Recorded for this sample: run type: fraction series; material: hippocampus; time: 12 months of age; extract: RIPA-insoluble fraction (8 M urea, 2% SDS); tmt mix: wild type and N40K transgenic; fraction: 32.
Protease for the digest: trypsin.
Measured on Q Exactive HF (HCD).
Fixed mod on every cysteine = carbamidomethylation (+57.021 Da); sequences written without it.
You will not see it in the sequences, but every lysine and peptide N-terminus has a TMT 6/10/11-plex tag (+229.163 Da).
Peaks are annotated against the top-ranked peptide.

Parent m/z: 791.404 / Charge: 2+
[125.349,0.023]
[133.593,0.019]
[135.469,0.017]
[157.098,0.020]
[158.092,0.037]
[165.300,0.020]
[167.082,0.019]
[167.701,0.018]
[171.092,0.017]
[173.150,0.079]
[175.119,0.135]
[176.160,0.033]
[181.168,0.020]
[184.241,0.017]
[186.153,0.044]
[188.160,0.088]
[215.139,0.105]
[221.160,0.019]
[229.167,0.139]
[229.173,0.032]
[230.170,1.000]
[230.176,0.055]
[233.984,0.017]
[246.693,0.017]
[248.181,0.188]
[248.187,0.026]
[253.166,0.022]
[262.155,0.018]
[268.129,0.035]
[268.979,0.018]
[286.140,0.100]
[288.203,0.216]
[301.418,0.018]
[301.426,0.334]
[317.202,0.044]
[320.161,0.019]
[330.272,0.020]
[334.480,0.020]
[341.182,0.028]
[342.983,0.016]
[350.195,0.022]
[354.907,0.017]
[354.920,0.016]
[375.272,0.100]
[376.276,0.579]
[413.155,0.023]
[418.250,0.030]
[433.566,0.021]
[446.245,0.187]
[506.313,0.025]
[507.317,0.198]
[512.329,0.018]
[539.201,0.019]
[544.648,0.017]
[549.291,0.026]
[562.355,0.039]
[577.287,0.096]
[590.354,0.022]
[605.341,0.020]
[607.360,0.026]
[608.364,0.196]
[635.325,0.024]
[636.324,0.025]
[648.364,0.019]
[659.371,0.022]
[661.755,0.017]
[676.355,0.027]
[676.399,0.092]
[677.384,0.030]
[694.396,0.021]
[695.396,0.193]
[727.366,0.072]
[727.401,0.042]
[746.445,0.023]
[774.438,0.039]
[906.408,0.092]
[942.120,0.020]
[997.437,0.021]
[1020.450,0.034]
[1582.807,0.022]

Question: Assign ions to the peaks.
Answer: 230.170: cleaved tag, 317.202: b1, 376.276: y1, 418.250: a2, 446.245: b2, 549.291: a3, 562.355: y2, 577.287: b3, 648.364: a4, 659.371: y3-NH3, 676.355: b4, 676.399: y3, 906.408: b6, 1020.450: b7

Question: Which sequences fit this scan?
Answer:
1. SEMVDDNWK	0.99